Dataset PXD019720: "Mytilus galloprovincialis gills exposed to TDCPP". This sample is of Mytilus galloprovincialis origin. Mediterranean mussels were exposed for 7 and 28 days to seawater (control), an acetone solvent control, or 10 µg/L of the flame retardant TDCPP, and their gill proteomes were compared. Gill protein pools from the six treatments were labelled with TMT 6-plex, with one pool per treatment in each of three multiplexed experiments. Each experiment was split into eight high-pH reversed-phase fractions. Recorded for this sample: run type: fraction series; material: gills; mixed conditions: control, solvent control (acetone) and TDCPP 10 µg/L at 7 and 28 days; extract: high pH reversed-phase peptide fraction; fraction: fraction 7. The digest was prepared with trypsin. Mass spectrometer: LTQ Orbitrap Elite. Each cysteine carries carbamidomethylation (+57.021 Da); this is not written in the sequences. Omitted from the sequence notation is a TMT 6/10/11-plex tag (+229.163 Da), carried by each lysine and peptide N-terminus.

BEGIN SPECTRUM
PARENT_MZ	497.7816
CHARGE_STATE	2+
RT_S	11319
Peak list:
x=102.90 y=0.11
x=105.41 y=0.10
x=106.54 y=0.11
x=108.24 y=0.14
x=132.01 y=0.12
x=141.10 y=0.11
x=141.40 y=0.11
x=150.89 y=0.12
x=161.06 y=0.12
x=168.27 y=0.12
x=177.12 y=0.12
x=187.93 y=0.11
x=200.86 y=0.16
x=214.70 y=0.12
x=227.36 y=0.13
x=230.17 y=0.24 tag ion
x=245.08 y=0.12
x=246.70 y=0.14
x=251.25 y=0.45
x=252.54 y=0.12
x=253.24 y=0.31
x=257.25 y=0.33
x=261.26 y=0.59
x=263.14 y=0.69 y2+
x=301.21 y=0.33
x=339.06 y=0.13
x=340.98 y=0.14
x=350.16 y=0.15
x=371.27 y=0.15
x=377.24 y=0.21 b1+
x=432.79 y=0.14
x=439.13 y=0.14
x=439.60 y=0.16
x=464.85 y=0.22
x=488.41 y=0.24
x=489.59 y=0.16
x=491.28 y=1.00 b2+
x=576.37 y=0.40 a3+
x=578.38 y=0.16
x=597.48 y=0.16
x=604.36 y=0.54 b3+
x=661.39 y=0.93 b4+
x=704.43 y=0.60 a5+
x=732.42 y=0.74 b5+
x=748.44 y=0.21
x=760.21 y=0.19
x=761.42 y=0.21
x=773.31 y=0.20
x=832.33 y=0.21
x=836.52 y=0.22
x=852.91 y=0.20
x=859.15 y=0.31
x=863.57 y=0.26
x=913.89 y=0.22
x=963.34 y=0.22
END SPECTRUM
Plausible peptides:
1. FNIGAPF [very high, 98%]
Elemental formula: C46[13C]4H72N9[15N]O11
Share of listed intensity explained: 38%
Cleavages seen: 5 of 6
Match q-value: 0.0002
Measured neutral mass: 993.549 Da
Stretches of unproven order: P6-F7